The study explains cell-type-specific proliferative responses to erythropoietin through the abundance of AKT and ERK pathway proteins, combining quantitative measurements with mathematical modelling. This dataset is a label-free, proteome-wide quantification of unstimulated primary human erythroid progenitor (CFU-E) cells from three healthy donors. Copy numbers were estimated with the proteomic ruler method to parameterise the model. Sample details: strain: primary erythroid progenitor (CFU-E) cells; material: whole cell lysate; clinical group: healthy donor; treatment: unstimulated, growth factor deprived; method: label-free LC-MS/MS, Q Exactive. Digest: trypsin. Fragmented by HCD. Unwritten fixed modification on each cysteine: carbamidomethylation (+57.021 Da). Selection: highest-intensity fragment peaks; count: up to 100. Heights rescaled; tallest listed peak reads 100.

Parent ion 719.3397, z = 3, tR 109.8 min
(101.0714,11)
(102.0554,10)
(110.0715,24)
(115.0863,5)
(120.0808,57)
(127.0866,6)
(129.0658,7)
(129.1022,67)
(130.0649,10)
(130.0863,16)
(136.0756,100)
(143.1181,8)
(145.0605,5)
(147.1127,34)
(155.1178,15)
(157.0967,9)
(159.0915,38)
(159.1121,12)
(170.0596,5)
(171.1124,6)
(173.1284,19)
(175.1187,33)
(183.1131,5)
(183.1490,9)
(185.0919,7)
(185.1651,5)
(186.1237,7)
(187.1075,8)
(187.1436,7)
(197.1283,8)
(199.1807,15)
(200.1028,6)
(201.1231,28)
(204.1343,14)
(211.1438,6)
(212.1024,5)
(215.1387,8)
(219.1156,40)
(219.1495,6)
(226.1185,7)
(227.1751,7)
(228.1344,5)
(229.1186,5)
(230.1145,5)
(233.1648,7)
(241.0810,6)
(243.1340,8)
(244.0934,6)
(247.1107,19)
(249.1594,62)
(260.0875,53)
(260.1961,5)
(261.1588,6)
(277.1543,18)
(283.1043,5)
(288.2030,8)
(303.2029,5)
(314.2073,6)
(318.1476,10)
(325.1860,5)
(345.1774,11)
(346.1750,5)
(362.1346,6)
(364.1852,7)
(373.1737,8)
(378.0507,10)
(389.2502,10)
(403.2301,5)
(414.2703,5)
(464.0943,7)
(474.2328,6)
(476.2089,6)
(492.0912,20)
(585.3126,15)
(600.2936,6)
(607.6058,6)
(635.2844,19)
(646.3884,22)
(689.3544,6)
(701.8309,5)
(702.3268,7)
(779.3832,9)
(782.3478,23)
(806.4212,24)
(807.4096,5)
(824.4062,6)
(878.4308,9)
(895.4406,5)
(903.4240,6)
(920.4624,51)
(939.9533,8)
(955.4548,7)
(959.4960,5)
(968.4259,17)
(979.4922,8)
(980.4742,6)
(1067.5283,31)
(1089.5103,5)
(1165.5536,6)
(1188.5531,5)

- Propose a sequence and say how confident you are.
  M[Oxidation]VAASIKDGEAVWFGCDVGK
Certainty: fairly high
Competing matches: nothing close

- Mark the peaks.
  Imm-E 102.0554
Imm-F 120.0808
y1-H2O 129.1022
y1-NH3 130.0863
y1 147.1127
Imm-W 159.0915
b2-CH4SO 183.1131
y2-H2O 186.1237
y2-NH3 187.1075
y2 204.1343
AAS-H2O internal 212.1024
a2 219.1156
AAS internal 230.1145
b2 247.1107
y3 303.2029
b3 318.1476
b4-CH4SO 325.1860
y6 635.2844
y7 782.3478
y18++ 955.4548
y8 968.4259
b11 1089.5103

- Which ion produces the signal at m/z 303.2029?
  m/z 303.2029 is due to y3, that is, the last 3 residues (VGK), charge 1+.

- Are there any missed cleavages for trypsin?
  1 left uncut: after K7.

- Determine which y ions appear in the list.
  y1, y2, y3, y6, y7, y8 and y18.

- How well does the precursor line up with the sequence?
  theoretical_mz=719.3432; error=-4.9 ppm.